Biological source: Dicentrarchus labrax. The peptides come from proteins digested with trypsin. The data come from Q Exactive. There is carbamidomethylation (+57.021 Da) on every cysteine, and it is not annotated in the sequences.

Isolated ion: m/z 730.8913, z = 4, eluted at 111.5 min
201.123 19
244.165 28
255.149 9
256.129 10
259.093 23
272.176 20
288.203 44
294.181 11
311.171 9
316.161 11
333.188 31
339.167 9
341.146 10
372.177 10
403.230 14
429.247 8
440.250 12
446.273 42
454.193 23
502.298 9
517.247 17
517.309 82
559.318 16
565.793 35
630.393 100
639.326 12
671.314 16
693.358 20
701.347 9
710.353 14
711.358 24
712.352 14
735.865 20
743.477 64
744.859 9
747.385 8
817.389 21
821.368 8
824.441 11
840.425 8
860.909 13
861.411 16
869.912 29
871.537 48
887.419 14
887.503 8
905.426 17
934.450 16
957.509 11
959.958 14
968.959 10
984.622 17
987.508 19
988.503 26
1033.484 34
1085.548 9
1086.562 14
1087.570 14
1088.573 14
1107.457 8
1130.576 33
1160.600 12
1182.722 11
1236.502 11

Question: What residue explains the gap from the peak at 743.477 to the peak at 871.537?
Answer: For a gap of 128.060, the match is glutamine (Q), with residue mass 128.059.

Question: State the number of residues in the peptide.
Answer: 27 residues.

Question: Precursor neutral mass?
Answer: M = (m/z − 1.00728) × 4 = 2919.536 Da.

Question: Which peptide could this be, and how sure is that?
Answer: TVEHGFPHQPSALSYSPTLQLLAIGTR [99%]

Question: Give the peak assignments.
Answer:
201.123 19 b2
244.165 28 ?
255.149 9 ?
256.129 10 internal PSA
259.093 23 ?
272.176 20 ?
288.203 44 ?
294.181 11 ?
311.171 9 ?
316.161 11 y3-NH3
333.188 31 y3
339.167 9 ?
341.146 10 ?
372.177 10 ?
403.230 14 ?
429.247 8 y4-NH3
440.250 12 internal PTLQ
446.273 42 y4
454.193 23 ?
502.298 9 ?
517.247 17 b9^2
517.309 82 y5
559.318 16 ?
565.793 35 ?
630.393 100 y6
639.326 12 ?
671.314 16 b6
693.358 20 ?
701.347 9 b13^2
710.353 14 ?
711.358 24 ?
712.352 14 ?
735.865 20 b14-H2O^2
743.477 64 y7
744.859 9 b14^2
747.385 8 ?
817.389 21 b15-H2O^2
821.368 8 ?
824.441 11 ?
840.425 8 ?
860.909 13 b16-H2O^2
861.411 16 b16-H2O^2 M+1
869.912 29 b16^2
871.537 48 y8
887.419 14 b8-H2O
887.503 8 ?
905.426 17 b8
934.450 16 ?
957.509 11 ?
959.958 14 b18-H2O^2
968.959 10 b18^2
984.622 17 y9
987.508 19 ?
988.503 26 ?
1033.484 34 b9
1085.548 9 ?
1086.562 14 ?
1087.570 14 ?
1088.573 14 ?
1107.457 8 ?
1130.576 33 ?
1160.600 12 ?
1182.722 11 y11
1236.502 11 ?

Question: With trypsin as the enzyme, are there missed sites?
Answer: Zero missed sites.